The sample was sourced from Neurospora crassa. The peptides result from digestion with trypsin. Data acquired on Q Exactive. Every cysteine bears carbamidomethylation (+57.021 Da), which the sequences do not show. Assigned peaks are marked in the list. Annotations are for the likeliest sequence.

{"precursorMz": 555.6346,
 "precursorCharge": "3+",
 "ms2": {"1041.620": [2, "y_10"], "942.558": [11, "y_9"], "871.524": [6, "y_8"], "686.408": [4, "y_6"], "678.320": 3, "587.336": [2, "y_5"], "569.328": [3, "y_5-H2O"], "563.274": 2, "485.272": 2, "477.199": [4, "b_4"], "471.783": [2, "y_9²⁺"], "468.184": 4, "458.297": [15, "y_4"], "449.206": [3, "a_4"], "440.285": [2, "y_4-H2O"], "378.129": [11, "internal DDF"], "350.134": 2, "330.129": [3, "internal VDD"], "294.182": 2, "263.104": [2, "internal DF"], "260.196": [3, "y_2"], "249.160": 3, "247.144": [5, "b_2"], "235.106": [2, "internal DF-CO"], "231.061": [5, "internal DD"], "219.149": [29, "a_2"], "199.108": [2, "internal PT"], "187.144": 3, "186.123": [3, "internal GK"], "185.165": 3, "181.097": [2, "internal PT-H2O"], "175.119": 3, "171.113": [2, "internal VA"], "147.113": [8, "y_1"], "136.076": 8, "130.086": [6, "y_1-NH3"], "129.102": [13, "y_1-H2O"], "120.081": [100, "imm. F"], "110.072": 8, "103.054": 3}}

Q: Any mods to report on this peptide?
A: Negative.

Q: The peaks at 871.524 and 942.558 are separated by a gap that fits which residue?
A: It works out to 71.034, which fits alanine (A) (residue mass 71.037).

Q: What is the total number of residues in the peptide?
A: 15 residues in total.

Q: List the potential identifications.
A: FVDDFVAGKVEPTIK, very high

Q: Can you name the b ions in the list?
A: b2 and b4.

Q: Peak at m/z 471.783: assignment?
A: For m/z 471.783, the assignment is y_9²⁺: the last 9 residues (AGKVEPTIK), charge 2+.

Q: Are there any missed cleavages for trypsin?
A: Yes, 1: after K9.